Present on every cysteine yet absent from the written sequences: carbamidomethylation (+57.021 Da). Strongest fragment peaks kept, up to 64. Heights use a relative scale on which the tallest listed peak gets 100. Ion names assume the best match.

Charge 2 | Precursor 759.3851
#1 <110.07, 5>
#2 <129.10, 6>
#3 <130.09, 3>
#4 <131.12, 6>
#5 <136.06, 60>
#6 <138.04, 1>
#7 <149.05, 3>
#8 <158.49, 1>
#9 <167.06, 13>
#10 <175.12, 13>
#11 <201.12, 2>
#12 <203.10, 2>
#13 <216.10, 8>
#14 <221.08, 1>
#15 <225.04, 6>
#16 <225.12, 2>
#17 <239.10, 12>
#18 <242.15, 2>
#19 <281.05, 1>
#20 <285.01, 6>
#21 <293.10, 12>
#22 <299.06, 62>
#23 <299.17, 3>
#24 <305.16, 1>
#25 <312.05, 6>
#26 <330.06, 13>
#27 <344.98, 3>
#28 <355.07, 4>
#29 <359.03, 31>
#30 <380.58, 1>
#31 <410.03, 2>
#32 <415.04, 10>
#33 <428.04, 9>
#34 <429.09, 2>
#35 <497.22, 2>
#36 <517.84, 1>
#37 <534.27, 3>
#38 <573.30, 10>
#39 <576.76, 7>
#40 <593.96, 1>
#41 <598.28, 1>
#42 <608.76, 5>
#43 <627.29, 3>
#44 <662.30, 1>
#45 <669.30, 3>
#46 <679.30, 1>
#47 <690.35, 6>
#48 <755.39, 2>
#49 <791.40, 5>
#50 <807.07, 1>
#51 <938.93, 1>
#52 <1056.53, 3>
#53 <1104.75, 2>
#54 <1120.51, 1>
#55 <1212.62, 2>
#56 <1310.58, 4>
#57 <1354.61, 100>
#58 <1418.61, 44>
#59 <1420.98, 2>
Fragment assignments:
175.12	y1
573.30	y5
299.17	b3
1056.53	y10-CH4SO
242.15	b2
1212.62	y12-CH4SO
225.12	b2-NH3
1120.51	y10
Leading candidate: LQGVDSVM[+15.9949]VPTAER (confidence 90%)
Modifications: oxidation on M8; Monoisotopic mass: 1516.7555 Da; Error: +0.1 ppm; Matched intensity: 7%; Bonds covered: 5 of 13; Precursor neutral mass: 1516.756 Da; Order not fixed by the main ion series: L1-Q2, D5-V9, P10-E13

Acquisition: Runs appear to be phosphoproteomic analyses (HAMMOC phosphopeptide enrichment) of Klebsiella pneumoniae and a magA-related sample. Digestion was done with trypsin.